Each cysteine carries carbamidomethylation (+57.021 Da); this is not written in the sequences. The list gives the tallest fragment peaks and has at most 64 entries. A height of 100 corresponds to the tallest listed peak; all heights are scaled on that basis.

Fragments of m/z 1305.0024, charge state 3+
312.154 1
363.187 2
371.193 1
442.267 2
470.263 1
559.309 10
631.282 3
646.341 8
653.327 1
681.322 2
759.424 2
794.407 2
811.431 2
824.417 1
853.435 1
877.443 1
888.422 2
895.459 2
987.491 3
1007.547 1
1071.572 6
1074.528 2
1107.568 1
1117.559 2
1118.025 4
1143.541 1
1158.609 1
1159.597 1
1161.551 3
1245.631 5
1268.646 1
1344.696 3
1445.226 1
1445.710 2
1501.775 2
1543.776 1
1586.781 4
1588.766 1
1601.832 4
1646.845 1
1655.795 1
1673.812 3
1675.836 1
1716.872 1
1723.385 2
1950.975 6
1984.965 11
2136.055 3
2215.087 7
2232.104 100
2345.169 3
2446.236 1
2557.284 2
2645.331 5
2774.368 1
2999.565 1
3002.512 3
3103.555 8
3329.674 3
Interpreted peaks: y22 at 2232.104, y5 at 559.309, y6 at 646.341, y22-NH3 at 2215.087, y10 at 1071.572, y19 at 1950.975, y12 at 1245.631, y26 at 2645.331, y16 at 1601.832, y13 at 1344.696, int(PPSPHD) at 631.282, y23 at 2345.169, y32 at 3329.674, b8 at 811.431, b8-NH3 at 794.407, b7-NH3 at 681.322, b9-NH3 at 895.459, y3 at 363.187, y25-NH3 at 2557.284, a5 at 442.267, y7 at 759.424, y11 at 1158.609, y22-H2O^2+ at 1107.568, y27 at 2774.368, y24 at 2446.236, b5 at 470.263, b12 at 1268.646, b4 at 371.193, b10-H2O at 1007.547, y17 at 1716.872, int(PVD) at 312.154
Possible identities:
* LEAGVNNLTLNEAQTLPPSPHDTGVVSSPTNISPVDTK | secure
Elemental formula: C168H274N46O61
Monoisotopic mass: 3911.9753 Da
Error: +2.6 ppm
Backbone bonds with an ion: 20 of 37
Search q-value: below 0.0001
From protein: PH domain-containing protein (SMACR_06313, A0A8S9A2Y7)
Observed mass: 3911.985 Da
Order not shown by the fragments: L1-G4, N7-L8, T9-N11, A13-Q14, P17-S19, P20-H21, T23-V25, P29-N31, P34-V35, D36-K38

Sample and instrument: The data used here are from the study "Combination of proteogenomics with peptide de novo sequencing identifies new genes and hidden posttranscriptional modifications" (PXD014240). Sample source (organism): Sordaria macrospora. Recorded for this sample: strain: R19027 (wild type); genotype: wild type; genome: PRJNA391581; material: mycelium; time: 7 days; medium: BMM liquid medium; method: trypsin digestion, pH 8. The proteins were cleaved with trypsin.